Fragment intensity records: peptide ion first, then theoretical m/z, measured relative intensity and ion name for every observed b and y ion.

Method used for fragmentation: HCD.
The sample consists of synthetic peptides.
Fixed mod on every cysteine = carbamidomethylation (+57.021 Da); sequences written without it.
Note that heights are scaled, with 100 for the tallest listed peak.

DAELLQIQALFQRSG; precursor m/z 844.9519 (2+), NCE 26
• 187.071 = 14 <b2+>
• 316.114 = 60 <b3+>
• 319.172 = 27 <y3+>
• 429.198 = 73 <b4+>
• 447.231 = 33 <y4+>
• 542.282 = 54 <b5+>
• 574.315 = 5 <y10++>
• 594.299 = 60 <y5+>
• 630.857 = 4 <y11++>
• 670.341 = 41 <b6+>
• 687.399 = 4 <y12++>
• 707.383 = 35 <y6+>
• 751.920 = 5 <y13++>
• 763.920 = 6 <b13++>
• 778.421 = 48 <y7+>
• 783.425 = 42 <b7+>
• 906.479 = 100 <y8+>
• 911.483 = 9 <b8+>
• 982.520 = 22 <b9+>
• 1019.563 = 62 <y9+>
• 1095.604 = 16 <b10+>
• 1147.622 = 78 <y10+>
• 1260.706 = 37 <y11+>
• 1373.790 = 6 <y12+>

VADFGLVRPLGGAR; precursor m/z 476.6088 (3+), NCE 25
• 171.113 = 14 <b2+>
• 175.119 = 1 <y1+>
• 285.672 = 1 <y6++>
• 286.140 = 7 <b3+>
• 360.199 = 1 <y4+>
• 363.722 = 2 <y7++>
• 413.256 = 5 <y8++>
• 429.745 = 1 <b8++>
• 433.208 = 1 <b4+>
• 469.798 = 3 <y9++>
• 473.283 = 1 <y5+>
• 490.230 = 1 <b5+>
• 498.309 = 27 <y10++>
• 563.324 = 1 <b11++>
• 570.336 = 2 <y6+>
• 571.843 = 29 <y11++>
• 603.314 = 1 <b6+>
• 629.357 = 100 <y12++>
• 664.875 = 58 <y13++>
• 858.483 = 1 <b8+>

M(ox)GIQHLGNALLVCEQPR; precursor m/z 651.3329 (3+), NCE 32
• 175.119 = 15 <y1+>
• 205.064 = 3 <b2+>
• 272.172 = 21 <y2+>
• 318.148 = 6 <b3+>
• 345.155 = 11 <y5++>
• 394.690 = 8 <y6++>
• 400.230 = 16 <y3+>
• 434.211 = 35 <b8++>
• 451.232 = 7 <y7++>
• 469.729 = 92 <b9++>
• 526.271 = 21 <b10++>
• 529.273 = 29 <y4+>
• 582.813 = 9 <b11++>
• 600.314 = 3 <y10++>
• 632.348 = 4 <b12++>
• 689.304 = 100 <y5+>
• 696.350 = 8 <b6+>
• 712.363 = 5 <b13++>
• 788.372 = 89 <y6+>
• 867.414 = 8 <b8+>
• 901.456 = 79 <y7+>
• 938.451 = 37 <b9+>
• 1014.540 = 12 <y8+>
• 1051.535 = 27 <b10+>
• 1164.619 = 10 <b11+>

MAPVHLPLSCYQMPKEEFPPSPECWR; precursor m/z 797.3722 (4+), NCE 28
• 175.119 = 7 <y1+>
• 203.085 = 7 <b2+>
• 374.166 = 22 <y5++>
• 466.208 = 5 <y7++>
• 514.735 = 100 <y8++>
• 521.229 = 5 <y3+>
• 521.242 = 5 <y12+++>
• 536.265 = 4 <b5+>
• 649.349 = 20 <b6+>
• 699.339 = 6 <b12++>
• 746.402 = 5 <b7+>
• 747.324 = 37 <y5+>
• 829.885 = 4 <y13++>
• 834.356 = 14 <y6+>
• 931.409 = 56 <y7+>
• 995.468 = 5 <y24+++>
• 1006.476 = 18 <b17++>
• 1028.462 = 15 <y8+>
• 1080.010 = 19 <b18++>
• 1220.578 = 6 <b21++>
• 1528.711 = 13 <b13+>

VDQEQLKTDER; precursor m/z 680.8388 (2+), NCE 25
• 175.119 = 8 <y1+>
• 215.103 = 4 <b2+>
• 304.162 = 100 <y2+>
• 343.161 = 6 <b3+>
• 419.188 = 4 <y3+>
• 472.204 = 7 <b4+>
• 509.762 = 4 <y8++>
• 520.236 = 16 <y4+>
• 573.791 = 75 <y9++>
• 600.262 = 7 <b5+>
• 631.305 = 23 <y10++>
• 648.331 = 17 <y5+>
• 713.346 = 9 <b6+>
• 761.415 = 13 <y6+>
• 841.441 = 3 <b7+>
• 889.474 = 13 <y7+>
• 942.489 = 2 <b8+>
• 1018.516 = 10 <y8+>
• 1057.516 = 70 <b9+>
• 1146.575 = 1 <y9+>
• 1186.559 = 4 <b10+>